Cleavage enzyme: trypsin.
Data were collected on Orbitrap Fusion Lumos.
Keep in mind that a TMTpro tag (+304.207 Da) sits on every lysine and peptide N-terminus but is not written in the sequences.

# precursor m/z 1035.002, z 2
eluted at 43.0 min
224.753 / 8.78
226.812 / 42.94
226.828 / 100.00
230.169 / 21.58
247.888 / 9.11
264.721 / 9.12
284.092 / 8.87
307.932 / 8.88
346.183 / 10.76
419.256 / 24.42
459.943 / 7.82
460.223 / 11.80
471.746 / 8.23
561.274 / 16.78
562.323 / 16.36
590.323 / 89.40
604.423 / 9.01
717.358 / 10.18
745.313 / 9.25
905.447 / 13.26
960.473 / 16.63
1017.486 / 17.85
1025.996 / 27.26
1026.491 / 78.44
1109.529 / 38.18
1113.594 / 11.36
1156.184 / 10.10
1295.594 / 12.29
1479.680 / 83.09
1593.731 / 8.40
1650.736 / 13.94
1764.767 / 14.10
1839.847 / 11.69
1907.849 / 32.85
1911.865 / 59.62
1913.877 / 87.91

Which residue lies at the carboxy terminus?
R (arginine).

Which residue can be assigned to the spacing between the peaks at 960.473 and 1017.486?
A difference of 57.013 is observed; it matches glycine (G), residue mass 57.021.

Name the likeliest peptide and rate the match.
- NGNPSGEGFTSGVTNNGR | very strong

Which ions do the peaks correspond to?
590.323 → b3
1479.680 → y15
1026.491 → precursor-17(2+)
1109.529 → y11
1025.996 → precursor-18(2+)
419.256 → b1
1017.486 → b8
561.274 → y5
960.473 → b7
562.323 → a3
1650.736 → y17
905.447 → y9
1295.594 → y13
460.223 → y4
346.183 → y3
717.358 → y7
1593.731 → y16

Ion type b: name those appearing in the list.
b1, b3, b7 and b8.